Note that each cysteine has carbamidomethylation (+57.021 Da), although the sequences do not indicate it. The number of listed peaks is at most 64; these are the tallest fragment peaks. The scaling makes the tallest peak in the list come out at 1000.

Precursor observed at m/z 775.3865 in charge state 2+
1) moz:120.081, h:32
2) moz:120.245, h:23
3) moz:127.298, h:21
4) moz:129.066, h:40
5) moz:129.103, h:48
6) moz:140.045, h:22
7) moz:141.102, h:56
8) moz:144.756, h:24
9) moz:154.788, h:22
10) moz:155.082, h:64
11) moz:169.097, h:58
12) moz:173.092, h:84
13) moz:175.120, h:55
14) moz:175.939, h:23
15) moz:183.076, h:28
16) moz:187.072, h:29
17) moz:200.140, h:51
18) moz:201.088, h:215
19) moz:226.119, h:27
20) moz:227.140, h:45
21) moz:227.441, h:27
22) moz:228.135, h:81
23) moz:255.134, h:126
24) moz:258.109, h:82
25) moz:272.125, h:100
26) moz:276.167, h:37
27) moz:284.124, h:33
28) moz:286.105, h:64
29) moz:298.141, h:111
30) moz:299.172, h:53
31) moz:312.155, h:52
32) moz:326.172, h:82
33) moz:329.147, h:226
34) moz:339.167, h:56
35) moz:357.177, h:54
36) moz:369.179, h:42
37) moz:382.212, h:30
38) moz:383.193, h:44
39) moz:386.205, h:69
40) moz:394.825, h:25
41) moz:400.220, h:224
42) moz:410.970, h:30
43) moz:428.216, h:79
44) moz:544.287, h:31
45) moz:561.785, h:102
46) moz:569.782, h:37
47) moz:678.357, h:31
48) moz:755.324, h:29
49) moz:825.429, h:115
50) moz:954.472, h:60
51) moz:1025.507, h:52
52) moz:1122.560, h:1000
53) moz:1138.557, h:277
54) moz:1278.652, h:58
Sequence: AEAGVPAEFSIW[Oxidation]TR
Conf.: likely, 70%
Other candidates: another sequence or form (long shot, 30%)
Fragment ions:
1) moz:120.081, h:32, assignment:immonium F
2) moz:120.245, h:23, assignment:n/a
3) moz:127.298, h:21, assignment:n/a
4) moz:129.066, h:40, assignment:int. AG
5) moz:129.103, h:48, assignment:n/a
6) moz:140.045, h:22, assignment:n/a
7) moz:141.102, h:56, assignment:int. PA-CO
8) moz:144.756, h:24, assignment:n/a
9) moz:154.788, h:22, assignment:n/a
10) moz:155.082, h:64, assignment:n/a
11) moz:169.097, h:58, assignment:int. PA
12) moz:173.092, h:84, assignment:a2
13) moz:175.120, h:55, assignment:y1
14) moz:175.939, h:23, assignment:n/a
15) moz:183.076, h:28, assignment:b2-H2O
16) moz:187.072, h:29, assignment:n/a
17) moz:200.140, h:51, assignment:n/a
18) moz:201.088, h:215, assignment:b2
19) moz:226.119, h:27, assignment:n/a
20) moz:227.140, h:45, assignment:n/a
21) moz:227.441, h:27, assignment:n/a
22) moz:228.135, h:81, assignment:int. AGV
23) moz:255.134, h:126, assignment:n/a
24) moz:258.109, h:82, assignment:int. EAG
25) moz:272.125, h:100, assignment:b3
26) moz:276.167, h:37, assignment:y2
27) moz:284.124, h:33, assignment:n/a
28) moz:286.105, h:64, assignment:n/a
29) moz:298.141, h:111, assignment:int. PAE
30) moz:299.172, h:53, assignment:n/a
31) moz:312.155, h:52, assignment:n/a
32) moz:326.172, h:82, assignment:n/a
33) moz:329.147, h:226, assignment:b4
34) moz:339.167, h:56, assignment:n/a
35) moz:357.177, h:54, assignment:int. EAGV
36) moz:369.179, h:42, assignment:n/a
37) moz:382.212, h:30, assignment:n/a
38) moz:383.193, h:44, assignment:n/a
39) moz:386.205, h:69, assignment:n/a
40) moz:394.825, h:25, assignment:n/a
41) moz:400.220, h:224, assignment:a5
42) moz:410.970, h:30, assignment:n/a
43) moz:428.216, h:79, assignment:b5
44) moz:544.287, h:31, assignment:n/a
45) moz:561.785, h:102, assignment:y9(2+)
46) moz:569.782, h:37, assignment:n/a
47) moz:678.357, h:31, assignment:y5
48) moz:755.324, h:29, assignment:n/a
49) moz:825.429, h:115, assignment:y6
50) moz:954.472, h:60, assignment:y7
51) moz:1025.507, h:52, assignment:y8
52) moz:1122.560, h:1000, assignment:y9
53) moz:1138.557, h:277, assignment:n/a
54) moz:1278.652, h:58, assignment:y11

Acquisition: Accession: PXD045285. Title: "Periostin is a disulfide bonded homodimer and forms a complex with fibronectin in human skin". The sample was obtained from Homo sapiens. Conditions of this sample: material: skin; fraction: upper gel band. Proteins were digested with trypsin. MS2 spectra: HCD, acquired on Orbitrap Eclipse.